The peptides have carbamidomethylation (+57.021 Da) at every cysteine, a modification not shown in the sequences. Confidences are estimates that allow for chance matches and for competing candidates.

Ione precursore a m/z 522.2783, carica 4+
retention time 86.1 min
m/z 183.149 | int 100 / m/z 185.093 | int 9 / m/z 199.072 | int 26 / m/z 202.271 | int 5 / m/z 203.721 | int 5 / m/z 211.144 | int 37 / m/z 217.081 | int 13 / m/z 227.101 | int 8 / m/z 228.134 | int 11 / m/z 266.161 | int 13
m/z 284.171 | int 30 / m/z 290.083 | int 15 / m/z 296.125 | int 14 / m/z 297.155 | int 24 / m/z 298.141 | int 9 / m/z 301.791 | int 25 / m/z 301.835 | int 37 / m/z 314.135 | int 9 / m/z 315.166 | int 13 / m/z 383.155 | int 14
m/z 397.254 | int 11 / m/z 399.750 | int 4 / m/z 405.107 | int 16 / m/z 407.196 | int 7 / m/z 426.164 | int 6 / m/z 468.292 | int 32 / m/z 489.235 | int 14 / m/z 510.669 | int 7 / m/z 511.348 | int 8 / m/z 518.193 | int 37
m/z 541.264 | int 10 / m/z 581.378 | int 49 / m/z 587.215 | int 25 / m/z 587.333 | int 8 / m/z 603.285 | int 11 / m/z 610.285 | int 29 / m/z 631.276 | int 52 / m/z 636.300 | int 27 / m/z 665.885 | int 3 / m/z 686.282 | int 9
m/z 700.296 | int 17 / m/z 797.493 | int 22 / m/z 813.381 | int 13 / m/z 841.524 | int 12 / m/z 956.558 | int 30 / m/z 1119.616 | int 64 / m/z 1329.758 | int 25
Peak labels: 228.134 is b(2); 266.161 is y(2)-H2O; 284.171 is y(2); 296.125 is SPE-H2O internal; 297.155 is b(3)-H2O; 298.141 is b(3)-NH3; 314.135 is SPE internal; 315.166 is b(3); 397.254 is y(3); 426.164 is YDF internal; 468.292 is y(4); 489.235 is PIYD internal; 541.264 is b(5); 581.378 is y(5); 610.285 is b(6)-H2O; 636.300 is PIYDF internal; 841.524 is y(7); 956.558 is y(8); 1119.616 is y(9); 1329.758 is y(11)
ID: QVSPESEPIYDFIIALHK, secure, 99%
Modifications: none
Formula: C97H148N22O29
Backbone bonds with an ion: 11 of 17
From protein: Dipeptidyl peptidase 3 (SMACR_04358, A0A8S9A2N1)
Position in protein: 118-135
Organism: Sordaria macrospora
Residues whose order the peaks leave open: Q1-V2, P4-E5, S6-E7, P8-I9, F12-I13, H17-K18

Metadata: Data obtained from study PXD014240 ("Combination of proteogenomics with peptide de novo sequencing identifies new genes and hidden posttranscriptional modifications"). Material from Sordaria macrospora was analysed. Experimental condition: strain: R19027 (wild type); genotype: wild type; genome: PRJNA391581; material: mycelium; time: 7 days; medium: BMM liquid medium; method: trypsin digestion, pH 8. Protein digestion was performed with trypsin.